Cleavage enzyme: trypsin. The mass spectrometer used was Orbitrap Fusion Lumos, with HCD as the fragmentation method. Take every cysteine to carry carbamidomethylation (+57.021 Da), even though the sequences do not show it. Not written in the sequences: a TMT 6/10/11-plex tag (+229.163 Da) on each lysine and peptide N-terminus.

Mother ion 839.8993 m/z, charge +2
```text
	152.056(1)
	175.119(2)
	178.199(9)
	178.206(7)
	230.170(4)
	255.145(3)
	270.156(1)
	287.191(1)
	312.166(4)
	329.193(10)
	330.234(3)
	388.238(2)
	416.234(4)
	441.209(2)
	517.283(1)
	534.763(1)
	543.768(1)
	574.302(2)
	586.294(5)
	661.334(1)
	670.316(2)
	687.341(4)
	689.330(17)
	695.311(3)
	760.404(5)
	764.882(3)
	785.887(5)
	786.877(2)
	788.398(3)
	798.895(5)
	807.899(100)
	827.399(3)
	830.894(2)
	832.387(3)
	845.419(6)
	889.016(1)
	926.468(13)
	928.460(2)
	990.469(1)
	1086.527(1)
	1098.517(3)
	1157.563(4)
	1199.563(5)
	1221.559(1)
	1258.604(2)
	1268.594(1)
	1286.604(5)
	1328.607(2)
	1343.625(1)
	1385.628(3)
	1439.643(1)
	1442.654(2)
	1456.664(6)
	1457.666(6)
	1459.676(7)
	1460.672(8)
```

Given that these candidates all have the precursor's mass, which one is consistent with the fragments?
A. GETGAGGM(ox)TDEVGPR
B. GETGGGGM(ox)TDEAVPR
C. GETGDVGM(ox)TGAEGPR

C. Ion matches (b and y): 6 for A, 5 for B and 13 for C.

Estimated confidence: 0.99
Fragment annotation:
175.119,y1
329.193,y3
586.294,y6
687.341,y7
990.469,y10
287.191,b1
416.234,b2
517.283,b3
574.302,b4
689.330,b5
788.398,b6
845.419,b7
1221.559,b11
255.145,y2-NH3
312.166,y3-NH3
441.209,y4-NH3
670.316,y7-NH3
827.399,y9-CH4SO
926.468,y10-CH4SO
1098.517,y12-CH4SO
1199.563,y13-CH4SO
1328.607,y14-CH4SO
928.460,b8-CH4SO
1086.527,b10-CH4SO
1157.563,b11-CH4SO
1286.604,b12-CH4SO
1343.625,b13-CH4SO
388.238,a2
661.334,a5
760.404,a6
807.899,p-CH4SO++
830.894,p-H2O++
230.170,whole tag